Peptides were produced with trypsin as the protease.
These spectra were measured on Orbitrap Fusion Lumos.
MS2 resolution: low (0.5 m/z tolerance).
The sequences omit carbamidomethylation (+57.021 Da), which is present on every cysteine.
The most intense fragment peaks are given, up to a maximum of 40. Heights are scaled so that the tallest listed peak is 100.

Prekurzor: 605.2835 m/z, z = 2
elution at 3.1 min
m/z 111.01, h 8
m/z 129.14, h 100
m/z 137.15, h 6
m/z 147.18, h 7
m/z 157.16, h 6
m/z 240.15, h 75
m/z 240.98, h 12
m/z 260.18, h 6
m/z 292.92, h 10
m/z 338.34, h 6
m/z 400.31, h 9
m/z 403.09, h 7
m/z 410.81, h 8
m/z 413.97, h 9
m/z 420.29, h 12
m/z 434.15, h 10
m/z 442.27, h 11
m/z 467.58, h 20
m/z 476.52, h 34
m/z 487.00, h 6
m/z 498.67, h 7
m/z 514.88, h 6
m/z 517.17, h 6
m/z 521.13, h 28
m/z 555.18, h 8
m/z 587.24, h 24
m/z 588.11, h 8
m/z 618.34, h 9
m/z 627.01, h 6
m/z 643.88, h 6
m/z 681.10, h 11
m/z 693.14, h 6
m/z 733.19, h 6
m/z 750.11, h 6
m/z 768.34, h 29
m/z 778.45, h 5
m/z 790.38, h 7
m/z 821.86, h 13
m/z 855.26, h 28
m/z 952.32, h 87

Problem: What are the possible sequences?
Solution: {"KEPSSCTCLK": 0.99}

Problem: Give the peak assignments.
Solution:
ion	m/z
y1-H2O	129.14
y1	147.18
b2-H2O	240.15
y2	260.18
b3-NH3	338.34
y3-NH3	403.09
y3	420.29
b4	442.27
y8²⁺	476.52
y4	521.13
y5	681.10
y6	768.34
b7	790.38
y7	855.26
y8	952.32

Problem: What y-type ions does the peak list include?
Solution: y1, y2, y3, y4, y5, y6, y7 and y8.

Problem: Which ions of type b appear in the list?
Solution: b4 and b7.